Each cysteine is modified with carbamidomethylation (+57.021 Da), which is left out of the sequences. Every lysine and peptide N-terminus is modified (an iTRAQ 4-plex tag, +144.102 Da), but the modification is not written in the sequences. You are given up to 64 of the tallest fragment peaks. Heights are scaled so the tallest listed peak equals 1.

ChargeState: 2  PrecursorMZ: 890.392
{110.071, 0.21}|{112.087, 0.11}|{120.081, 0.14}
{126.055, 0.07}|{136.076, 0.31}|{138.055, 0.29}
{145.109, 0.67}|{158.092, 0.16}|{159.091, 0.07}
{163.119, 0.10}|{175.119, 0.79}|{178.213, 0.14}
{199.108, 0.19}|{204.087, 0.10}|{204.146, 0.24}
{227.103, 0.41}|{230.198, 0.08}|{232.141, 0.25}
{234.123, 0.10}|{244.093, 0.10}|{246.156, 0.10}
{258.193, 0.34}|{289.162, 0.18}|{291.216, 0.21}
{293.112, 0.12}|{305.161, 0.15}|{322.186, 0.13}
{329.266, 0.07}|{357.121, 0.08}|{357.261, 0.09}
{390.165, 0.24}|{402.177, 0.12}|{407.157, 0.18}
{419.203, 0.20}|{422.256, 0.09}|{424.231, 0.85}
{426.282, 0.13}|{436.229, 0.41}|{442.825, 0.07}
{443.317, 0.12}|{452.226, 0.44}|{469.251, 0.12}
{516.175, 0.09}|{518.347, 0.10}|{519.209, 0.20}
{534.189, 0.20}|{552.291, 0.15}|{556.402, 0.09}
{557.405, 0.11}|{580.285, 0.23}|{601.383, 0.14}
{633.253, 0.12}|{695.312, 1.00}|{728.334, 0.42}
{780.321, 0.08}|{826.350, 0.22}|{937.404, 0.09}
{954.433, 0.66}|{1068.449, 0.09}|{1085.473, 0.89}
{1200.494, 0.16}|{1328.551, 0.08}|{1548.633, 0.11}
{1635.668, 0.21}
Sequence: SGYQDMPEYENFR
Confidence: 99%
Could also be: n/a
Monoisotopic mass: 1778.7692 Da; Share of listed intensity explained: 75%; Protein: Protein transport protein Sec23A (Sec23a, Q01405); Organism: Mus musculus; Neutral mass: 1778.769 Da
Peak identities:
- 695.312: b5
- 1085.473: y8
- 424.231: a3
- 175.119: y1
- 145.109: intact tag
- 954.433: y7
- 452.226: b3
- 728.334: y5
- 227.103: internal PE
- 436.229: y3
- 136.076: immonium Y
- 232.141: b1
- 204.146: a1
- 390.165: internal PEY
- 580.285: b4
- 826.350: b6
- 419.203: y3-NH3
- 519.209: internal PEYE
- 199.108: internal PE-CO
- 289.162: b2
- 407.157: internal YQD
- 1200.494: y9
- 158.092: y1-NH3
- 552.291: a4
- 305.161: y2-NH3
- 120.081: immonium F
- 322.186: y2
- 293.112: internal EY
- 633.253: internal PEYEN
- 1548.633: y12
- 112.087: immonium R-NH3
- 244.093: internal QD
- 937.404: y7-NH3
- 1068.449: y8-NH3
- 780.321: internal PEYENF
- 1328.551: y10

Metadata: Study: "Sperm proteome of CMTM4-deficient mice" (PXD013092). Sample origin: Mus musculus. Conditions of this sample: material: sperm; itraq mix: Cmtm4 knockout and wild type. The protease here was trypsin. The mass spectrometer used for acquisition was Q Exactive.